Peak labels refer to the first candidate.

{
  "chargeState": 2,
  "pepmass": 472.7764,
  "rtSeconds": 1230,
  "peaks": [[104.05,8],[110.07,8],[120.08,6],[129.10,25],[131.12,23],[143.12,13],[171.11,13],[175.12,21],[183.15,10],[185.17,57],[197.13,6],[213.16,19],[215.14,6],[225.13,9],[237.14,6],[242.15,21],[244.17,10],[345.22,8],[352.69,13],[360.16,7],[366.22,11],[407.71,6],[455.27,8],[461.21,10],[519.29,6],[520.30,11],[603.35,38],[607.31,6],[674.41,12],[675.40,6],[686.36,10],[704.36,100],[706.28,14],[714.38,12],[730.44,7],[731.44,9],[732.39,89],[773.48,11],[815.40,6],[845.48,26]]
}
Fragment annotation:
ion	m/z
y(1)	175.12
a(2)	185.17
b(2)	213.16
y(5)	603.35
y(6)-H2O	714.38
y(6)	732.39
y(7)	845.48
Best candidate: VLESELVR, probability 98%
Elemental formula: C41H73N11O14
Theoretical neutral mass: 943.5338 Da
Cleavages seen: 4 of 7
Stretches of unproven order: S4-V7

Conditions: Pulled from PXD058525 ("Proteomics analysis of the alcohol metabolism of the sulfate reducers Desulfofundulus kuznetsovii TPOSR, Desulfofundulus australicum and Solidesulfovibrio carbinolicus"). Sample details: material: cells; genotype: wild type; treatment: electron donor: methanol; dose: 20 mM; medium: sulfate basal medium with cobalt and vitamin B12; time: mid-exponential phase. Digestion enzyme: trypsin. Acquisition: HCD on Orbitrap Exploris 480.